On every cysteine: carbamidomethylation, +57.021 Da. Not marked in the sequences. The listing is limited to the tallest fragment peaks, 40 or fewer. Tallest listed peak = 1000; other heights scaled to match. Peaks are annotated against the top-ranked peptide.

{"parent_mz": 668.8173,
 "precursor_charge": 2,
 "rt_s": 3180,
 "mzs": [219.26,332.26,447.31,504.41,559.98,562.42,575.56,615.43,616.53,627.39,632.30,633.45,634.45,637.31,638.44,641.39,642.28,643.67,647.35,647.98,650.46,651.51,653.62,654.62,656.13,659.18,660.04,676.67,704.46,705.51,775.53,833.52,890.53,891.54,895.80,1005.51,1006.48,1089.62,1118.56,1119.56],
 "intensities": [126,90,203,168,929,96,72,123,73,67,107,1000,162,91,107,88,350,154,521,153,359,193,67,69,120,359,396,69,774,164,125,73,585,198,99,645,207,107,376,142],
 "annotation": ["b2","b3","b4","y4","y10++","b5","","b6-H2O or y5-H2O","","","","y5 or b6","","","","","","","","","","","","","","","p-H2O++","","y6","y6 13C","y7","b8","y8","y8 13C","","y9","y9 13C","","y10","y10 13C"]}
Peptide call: AFLDN[Deamidated]AAEDLEK [confident]
Mass error: +0.5 ppm; Share of listed intensity explained: 65%; Bonds covered: 6 of 11; Protein match: Ryanodine receptor 2 (Ryr2, E9Q401); Position in protein: 3058-3069; Residues the ladder does not order: A1-F2, A7-E8, D9-K12

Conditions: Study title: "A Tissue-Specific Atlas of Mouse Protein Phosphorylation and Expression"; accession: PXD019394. Species of origin: Mus musculus. Experimental condition: run type: fraction series; material: brain; extract: whole proteome, in-gel tryptic digest; fraction: 1. Digest: trypsin. The fragmentation method was CID, and the measurements were made on LTQ Orbitrap. Fragments were measured at unit resolution, so match them within 0.5 m/z.